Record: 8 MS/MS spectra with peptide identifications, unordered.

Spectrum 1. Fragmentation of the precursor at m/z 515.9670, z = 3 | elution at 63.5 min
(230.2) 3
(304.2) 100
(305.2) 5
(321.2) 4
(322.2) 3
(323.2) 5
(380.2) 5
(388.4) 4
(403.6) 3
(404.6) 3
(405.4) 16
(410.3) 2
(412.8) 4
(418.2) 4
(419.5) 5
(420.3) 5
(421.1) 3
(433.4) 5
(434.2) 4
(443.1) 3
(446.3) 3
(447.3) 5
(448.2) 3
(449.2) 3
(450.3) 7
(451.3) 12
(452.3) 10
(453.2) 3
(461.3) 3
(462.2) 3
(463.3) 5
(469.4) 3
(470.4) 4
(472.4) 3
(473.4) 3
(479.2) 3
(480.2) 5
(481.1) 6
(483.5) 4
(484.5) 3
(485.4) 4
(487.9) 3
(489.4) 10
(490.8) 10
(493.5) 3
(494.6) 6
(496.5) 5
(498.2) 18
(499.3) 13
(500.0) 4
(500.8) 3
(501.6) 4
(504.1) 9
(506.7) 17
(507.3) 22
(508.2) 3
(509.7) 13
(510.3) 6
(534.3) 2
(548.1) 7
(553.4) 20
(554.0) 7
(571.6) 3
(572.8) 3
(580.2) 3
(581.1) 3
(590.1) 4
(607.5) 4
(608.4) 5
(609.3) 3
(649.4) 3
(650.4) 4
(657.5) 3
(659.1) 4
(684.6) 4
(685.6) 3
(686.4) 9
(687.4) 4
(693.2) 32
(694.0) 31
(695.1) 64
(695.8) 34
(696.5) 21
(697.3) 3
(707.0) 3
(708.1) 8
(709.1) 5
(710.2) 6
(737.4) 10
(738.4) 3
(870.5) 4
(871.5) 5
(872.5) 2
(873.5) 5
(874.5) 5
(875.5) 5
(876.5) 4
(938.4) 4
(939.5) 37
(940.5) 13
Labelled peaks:
304.2	y2 2+
939.5	b6
405.4	y4 2+
940.5	b6 13C
737.4	b4
686.4	b7 2+
608.4	b3
607.5	y2
738.4	b4 13C
Assignment: (tmtpro)-FGVESDK(tmtpro)R (90%)
PTMs: a TMTpro tag on the N-terminus and a TMTpro tag on K7
Bond coverage: 4 of 7
Protein's organism: Homo sapiens
Order not fixed by the main ion series: F1-V3, S5-D6

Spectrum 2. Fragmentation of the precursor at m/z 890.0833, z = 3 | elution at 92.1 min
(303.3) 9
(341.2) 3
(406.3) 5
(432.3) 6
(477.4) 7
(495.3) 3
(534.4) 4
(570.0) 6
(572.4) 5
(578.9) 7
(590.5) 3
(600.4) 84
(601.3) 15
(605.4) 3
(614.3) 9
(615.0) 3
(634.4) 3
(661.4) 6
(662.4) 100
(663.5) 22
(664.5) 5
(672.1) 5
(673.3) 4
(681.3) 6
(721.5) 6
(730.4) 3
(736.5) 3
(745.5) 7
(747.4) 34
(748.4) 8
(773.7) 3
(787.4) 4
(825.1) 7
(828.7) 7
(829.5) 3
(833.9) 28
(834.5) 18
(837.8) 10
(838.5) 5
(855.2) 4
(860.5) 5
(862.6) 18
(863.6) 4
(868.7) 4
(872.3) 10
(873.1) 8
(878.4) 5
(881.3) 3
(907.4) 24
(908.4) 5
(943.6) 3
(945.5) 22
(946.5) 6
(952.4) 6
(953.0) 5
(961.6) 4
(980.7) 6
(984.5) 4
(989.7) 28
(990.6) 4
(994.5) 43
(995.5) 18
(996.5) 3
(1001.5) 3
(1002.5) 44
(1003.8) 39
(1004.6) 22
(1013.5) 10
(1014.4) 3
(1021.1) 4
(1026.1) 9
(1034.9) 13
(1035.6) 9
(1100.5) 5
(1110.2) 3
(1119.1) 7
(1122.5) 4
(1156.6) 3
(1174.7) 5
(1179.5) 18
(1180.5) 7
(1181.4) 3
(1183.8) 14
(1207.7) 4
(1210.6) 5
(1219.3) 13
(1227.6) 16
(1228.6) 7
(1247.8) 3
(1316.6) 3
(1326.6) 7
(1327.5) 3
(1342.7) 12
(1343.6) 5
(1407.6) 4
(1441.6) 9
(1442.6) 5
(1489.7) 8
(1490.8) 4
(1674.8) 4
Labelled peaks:
662.4	b4
600.4	y6
1002.5	b8
994.5	y9
1003.8	y20 2+
747.4	y7
833.9	y16 2+
907.4	y8
945.5	b7
663.5	b4 13C
995.5	y9 13C
862.6	y17 2+
1179.5	y11
1227.6	b11
601.3	y6 13C
1183.8	b21 2+
1219.3	b22 2+
1034.9	b18 2+
1342.7	b12
837.8	b15 2+
303.3	y3
1441.6	y13
1026.1	b18-H2O 2+
614.3	b11 2+
748.4	y7 13C
1489.7	b13
1326.6	y12
745.5	b13 2+
1180.5	y11 13C
477.4	b2
1228.6	b11 13C
1119.1	b20 2+
432.3	y4
946.5	b7 13C
721.5	y13 2+
908.4	y8 13C
406.3	b1
1343.6	b12 13C
1442.6	y13 13C
860.5	a6
1122.5	y10
961.6	b17 2+
534.4	b3
984.5	b8-H2O
1490.8	b13 13C
1674.8	b15
634.4	a4
1327.5	y12 13C
1156.6	b10
Assignment: (tmtpro)-TAGQPEGGPGADFGQSC(cam)FPAEAGR (99%)
PTMs: a TMTpro tag on the N-terminus and carbamidomethylation on C17
Bond coverage: 18 of 23
Protein's organism: Homo sapiens
Order not fixed by the main ion series: P5-G7, P9-G10, P19-A20, G23-R24

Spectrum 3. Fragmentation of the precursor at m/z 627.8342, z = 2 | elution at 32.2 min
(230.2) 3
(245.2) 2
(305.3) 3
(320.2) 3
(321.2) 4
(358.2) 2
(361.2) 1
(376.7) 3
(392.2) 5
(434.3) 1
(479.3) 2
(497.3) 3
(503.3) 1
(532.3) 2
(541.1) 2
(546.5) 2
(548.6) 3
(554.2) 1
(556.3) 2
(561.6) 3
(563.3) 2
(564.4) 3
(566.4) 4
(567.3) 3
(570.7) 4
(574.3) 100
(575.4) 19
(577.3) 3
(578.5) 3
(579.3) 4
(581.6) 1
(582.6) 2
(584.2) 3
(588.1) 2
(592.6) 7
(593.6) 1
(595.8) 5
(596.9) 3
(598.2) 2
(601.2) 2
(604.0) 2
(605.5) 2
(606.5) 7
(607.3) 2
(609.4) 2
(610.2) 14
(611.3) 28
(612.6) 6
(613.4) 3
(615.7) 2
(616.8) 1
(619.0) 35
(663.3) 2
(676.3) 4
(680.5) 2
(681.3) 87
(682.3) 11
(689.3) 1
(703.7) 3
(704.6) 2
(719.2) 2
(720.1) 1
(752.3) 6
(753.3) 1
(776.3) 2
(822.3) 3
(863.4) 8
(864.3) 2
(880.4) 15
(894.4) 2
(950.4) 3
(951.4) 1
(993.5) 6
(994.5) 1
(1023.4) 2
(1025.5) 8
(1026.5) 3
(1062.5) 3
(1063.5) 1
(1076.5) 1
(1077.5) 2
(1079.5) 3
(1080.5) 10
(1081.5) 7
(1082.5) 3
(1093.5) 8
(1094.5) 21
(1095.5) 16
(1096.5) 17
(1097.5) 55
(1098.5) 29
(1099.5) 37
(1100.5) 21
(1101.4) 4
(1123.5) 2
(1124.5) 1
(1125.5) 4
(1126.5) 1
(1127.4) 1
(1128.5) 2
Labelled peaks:
574.3	y5
681.3	b4
619.0	precursor-H2O 2+
575.4	y5 13C
880.4	b6
682.3	b4 13C
1080.5	b8
1081.5	b8 13C
752.3	b5
993.5	b7
392.2	b1
566.4	b3
1062.5	b8-H2O
663.3	b4-H2O
556.3	y5-H2O
776.3	y7
479.3	b2
994.5	b7 13C
753.3	b5 13C
Assignment: (tmtpro)-SSSDAQLSR (99%)
PTMs: a TMTpro tag on the N-terminus
Bond coverage: 8 of 8
Protein's organism: Homo sapiens
Order not fixed by the main ion series: none

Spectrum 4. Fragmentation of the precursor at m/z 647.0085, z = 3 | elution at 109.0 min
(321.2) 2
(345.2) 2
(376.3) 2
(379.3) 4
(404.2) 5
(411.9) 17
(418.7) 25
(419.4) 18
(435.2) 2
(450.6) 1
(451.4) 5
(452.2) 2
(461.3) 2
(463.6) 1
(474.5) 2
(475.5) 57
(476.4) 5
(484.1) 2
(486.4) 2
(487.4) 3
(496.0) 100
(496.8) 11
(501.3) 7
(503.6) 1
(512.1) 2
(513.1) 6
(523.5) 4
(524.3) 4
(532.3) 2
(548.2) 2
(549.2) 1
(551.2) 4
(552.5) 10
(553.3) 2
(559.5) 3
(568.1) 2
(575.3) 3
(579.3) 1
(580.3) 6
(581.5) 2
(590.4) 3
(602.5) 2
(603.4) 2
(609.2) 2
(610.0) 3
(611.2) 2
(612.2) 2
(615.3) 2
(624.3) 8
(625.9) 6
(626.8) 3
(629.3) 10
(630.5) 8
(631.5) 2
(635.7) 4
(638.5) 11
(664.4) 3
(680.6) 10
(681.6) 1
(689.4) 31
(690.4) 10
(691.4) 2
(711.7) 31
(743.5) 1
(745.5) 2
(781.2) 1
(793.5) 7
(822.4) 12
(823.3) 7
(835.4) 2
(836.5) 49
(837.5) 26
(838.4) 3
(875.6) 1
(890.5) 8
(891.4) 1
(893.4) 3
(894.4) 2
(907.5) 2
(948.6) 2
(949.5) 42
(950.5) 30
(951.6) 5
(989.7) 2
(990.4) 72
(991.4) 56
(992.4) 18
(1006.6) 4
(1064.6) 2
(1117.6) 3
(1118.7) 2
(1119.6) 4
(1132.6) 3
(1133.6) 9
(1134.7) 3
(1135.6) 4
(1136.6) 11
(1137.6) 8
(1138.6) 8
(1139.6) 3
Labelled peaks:
496.0	y9 2+
990.4	y9
475.5	b6 2+
991.4	y9 13C
836.5	b5
949.5	b6
689.4	b4
950.5	b6 13C
837.5	b5 13C
411.9	y7 2+
822.4	y7
552.5	y10 2+
690.4	b4 13C
823.3	y7 13C
625.9	y11 2+
379.3	y3
893.4	y8
590.4	b3
1117.6	b8
894.4	y8 13C
Assignment: (tmtpro)-DLGVFIPAPM(ox)AQGM(ox)R (99%)
PTMs: a TMTpro tag on the N-terminus, oxidation on M10 and oxidation on M14
Bond coverage: 7 of 14
Protein's organism: Homo sapiens
Order not fixed by the main ion series: D1-G3, P9-Q12, G13-R15

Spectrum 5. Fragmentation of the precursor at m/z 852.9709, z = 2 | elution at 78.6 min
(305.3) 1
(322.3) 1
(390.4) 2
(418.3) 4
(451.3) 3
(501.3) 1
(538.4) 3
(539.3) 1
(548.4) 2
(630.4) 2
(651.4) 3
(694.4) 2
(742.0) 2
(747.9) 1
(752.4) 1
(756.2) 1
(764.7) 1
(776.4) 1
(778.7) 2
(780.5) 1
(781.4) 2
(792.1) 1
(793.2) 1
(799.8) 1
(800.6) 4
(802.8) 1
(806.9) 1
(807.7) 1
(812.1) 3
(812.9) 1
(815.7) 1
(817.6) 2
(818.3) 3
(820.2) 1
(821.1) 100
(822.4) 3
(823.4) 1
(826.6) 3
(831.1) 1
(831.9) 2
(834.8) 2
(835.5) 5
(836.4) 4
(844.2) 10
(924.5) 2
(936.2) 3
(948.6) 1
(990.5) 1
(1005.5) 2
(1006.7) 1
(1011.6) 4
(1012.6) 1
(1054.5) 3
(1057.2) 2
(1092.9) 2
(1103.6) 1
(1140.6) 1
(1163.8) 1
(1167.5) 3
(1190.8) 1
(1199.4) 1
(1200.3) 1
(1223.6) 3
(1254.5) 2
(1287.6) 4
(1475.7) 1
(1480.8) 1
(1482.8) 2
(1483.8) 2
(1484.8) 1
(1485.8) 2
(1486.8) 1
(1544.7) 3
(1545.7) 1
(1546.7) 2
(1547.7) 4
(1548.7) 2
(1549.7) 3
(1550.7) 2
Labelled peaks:
844.2	precursor-H2O 2+
418.3	b1
1287.6	y9
1011.6	y7
451.3	y1
651.4	y3
1167.5	b8
538.4	y2
1054.5	b7
924.5	y6
694.4	b3
1012.6	y7 13C
539.3	y2 13C
Assignment: (tmtpro)-IM(ox)ESGSELSK(tmtpro) (90%)
PTMs: a TMTpro tag on the N-terminus, oxidation on M2 and a TMTpro tag on K10
Bond coverage: 6 of 9
Protein's organism: Homo sapiens
Order not fixed by the main ion series: M2-E3, G5-E7

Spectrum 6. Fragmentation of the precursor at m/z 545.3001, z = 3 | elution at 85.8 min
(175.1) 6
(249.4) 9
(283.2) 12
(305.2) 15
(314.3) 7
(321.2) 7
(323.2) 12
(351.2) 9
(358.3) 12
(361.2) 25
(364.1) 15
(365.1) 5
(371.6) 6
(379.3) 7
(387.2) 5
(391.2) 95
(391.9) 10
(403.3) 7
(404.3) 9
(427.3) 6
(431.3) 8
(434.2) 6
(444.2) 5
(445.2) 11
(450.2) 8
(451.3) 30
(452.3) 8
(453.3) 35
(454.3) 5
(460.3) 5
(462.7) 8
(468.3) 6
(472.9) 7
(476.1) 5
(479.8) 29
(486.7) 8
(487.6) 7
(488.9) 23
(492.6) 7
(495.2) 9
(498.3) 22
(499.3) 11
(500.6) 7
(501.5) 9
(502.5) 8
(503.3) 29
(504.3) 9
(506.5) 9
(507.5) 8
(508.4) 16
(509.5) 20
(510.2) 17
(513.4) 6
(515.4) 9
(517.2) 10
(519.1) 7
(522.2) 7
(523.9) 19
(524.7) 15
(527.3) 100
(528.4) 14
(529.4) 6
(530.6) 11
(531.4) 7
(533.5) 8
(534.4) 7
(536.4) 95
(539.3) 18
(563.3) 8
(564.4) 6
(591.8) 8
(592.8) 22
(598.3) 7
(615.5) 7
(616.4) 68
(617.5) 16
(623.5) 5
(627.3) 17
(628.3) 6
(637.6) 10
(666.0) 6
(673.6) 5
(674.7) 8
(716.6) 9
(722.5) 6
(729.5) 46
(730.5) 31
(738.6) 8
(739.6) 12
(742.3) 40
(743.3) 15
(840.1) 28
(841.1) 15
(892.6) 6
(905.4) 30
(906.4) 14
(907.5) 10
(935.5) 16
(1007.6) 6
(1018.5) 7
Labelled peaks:
616.4	b3
729.5	b4
742.3	y6
453.3	y7 2+
905.4	y7
503.3	b2
361.2	y3
498.3	y4
539.3	precursor-H2O 3+
510.2	y8 2+
627.3	y5
617.5	b3 13C
743.3	y6 13C
906.4	y7 13C
637.6	b8 2+
404.3	b1
314.3	y5 2+
1018.5	y8
628.3	y5 13C
1007.6	b6
892.6	b5
175.1	y1
666.0	b9 2+
Assignment: (tmtpro)-VVLLYDEHGER (99%)
PTMs: a TMTpro tag on the N-terminus
Bond coverage: 10 of 10
Protein's organism: Homo sapiens
Order not fixed by the main ion series: none

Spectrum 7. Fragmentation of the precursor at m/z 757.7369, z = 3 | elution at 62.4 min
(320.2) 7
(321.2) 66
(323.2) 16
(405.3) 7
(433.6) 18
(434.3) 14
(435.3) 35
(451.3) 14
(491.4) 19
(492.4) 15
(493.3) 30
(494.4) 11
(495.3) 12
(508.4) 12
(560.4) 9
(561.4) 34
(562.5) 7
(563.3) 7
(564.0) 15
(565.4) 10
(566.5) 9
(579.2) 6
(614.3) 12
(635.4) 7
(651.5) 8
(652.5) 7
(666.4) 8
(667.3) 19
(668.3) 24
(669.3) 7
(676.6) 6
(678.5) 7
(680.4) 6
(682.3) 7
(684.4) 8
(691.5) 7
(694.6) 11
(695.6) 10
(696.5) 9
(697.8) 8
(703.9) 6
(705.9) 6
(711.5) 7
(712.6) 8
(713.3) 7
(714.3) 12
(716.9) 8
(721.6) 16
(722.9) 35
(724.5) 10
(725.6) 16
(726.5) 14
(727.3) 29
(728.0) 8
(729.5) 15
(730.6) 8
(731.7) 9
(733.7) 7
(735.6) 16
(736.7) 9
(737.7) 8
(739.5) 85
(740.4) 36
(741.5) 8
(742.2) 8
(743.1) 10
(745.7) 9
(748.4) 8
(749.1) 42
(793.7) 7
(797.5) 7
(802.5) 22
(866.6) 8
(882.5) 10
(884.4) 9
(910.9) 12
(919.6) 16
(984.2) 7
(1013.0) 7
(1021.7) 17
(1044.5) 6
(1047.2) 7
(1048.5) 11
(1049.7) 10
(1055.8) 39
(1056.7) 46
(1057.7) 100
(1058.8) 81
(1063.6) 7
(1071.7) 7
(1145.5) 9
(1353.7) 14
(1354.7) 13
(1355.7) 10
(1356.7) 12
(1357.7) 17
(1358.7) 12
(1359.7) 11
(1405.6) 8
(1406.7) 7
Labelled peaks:
668.3	y3
802.5	b8 2+
491.4	y2-NH3
919.6	y10 2+
564.0	b4 2+
451.3	y1
614.3	b5 2+
508.4	y2
694.6	b6 2+ or y9-H2O 2+
882.5	b9 2+
884.4	y5
1145.5	y7
866.6	b2
1405.6	y9
669.3	y3 13C
1406.7	y9 13C
797.5	y4
1044.5	y6
Assignment: (tmtpro)-EK(tmtpro)PYTC(cam)SEC(cam)GK(tmtpro) (90%)
PTMs: a TMTpro tag on the N-terminus, a TMTpro tag on K2, carbamidomethylation on C6, carbamidomethylation on C9 and a TMTpro tag on K11
Bond coverage: 9 of 10
Order not fixed by the main ion series: P3-Y4

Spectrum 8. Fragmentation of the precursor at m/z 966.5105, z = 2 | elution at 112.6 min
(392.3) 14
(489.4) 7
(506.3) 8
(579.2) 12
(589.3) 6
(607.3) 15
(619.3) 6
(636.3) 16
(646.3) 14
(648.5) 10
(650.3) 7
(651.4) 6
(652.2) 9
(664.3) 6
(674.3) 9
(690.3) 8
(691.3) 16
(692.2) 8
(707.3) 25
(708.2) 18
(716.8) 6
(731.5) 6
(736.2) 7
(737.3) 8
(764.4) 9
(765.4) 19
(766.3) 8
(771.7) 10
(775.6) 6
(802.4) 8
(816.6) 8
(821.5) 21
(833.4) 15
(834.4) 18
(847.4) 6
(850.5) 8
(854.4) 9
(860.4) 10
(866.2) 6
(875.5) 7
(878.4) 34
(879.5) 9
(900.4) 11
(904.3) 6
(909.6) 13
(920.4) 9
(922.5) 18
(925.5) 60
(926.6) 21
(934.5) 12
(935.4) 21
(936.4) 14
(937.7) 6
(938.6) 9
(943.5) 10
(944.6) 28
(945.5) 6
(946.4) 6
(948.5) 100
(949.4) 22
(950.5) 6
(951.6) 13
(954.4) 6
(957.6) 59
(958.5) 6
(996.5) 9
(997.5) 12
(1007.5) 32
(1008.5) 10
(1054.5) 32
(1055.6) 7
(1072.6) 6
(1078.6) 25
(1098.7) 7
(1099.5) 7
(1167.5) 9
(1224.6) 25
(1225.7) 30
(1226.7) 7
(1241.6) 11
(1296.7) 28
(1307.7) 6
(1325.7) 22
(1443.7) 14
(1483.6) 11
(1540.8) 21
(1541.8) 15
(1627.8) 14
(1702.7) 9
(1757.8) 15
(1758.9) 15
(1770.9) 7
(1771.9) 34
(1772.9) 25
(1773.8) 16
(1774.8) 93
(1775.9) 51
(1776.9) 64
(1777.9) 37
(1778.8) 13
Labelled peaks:
925.5	y9
957.6	precursor-H2O 2+
878.4	b7
1054.5	y10
1007.5	b8
1225.7	b10
1296.7	b11
1224.6	y12
1078.6	b9
707.3	y7
1325.7	y13
1540.8	y16
926.6	y9 13C
765.4	b6
636.3	y6
1541.8	y16 13C
1758.9	b16 13C
607.3	b4
1757.8	b16
1443.7	b12
392.3	b1
579.2	a4
1483.6	y15
860.4	b7-H2O
1008.5	b8 13C
854.4	y8
1167.5	y11
879.5	b7 13C
506.3	b3
766.3	b6 13C
737.3	a6
850.5	a7
489.4	y5
1055.6	y10 13C
1226.7	b10 13C
619.3	y6-NH3
589.3	b4-H2O
1307.7	y13-H2O
Assignment: (tmtpro)-SGGTTGIEAFAFGSGLR (99%)
PTMs: a TMTpro tag on the N-terminus
Bond coverage: 13 of 16
Protein's organism: Homo sapiens
Order not fixed by the main ion series: G13-L16

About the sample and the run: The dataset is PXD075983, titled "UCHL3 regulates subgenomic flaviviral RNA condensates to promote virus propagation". Organism(s): Homo sapiens. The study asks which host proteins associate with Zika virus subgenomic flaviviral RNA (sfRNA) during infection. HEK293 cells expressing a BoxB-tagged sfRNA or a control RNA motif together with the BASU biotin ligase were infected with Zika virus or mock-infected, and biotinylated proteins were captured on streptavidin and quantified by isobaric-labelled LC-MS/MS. Biotin-labelled proteins captured on streptavidin magnetic beads, eluted by boiling, digested, TMT labelled, peptides fractionated; LC-MS/MS on Q Exactive Orbitrap. Experimental condition: strain: HEK293; material: streptavidin pulldown of cell lysate; extract: biotinylated proteins (BASU proximity labelling, streptavidin enrichment); mixed conditions: ZIKV sfRNA-BoxB or control RNA motif, Zika virus or mock infection. Proteins were proteolysed with trypsin. Spectra from Q Exactive HF, fragmentation method CID. Fragment tolerance: 0.5 m/z.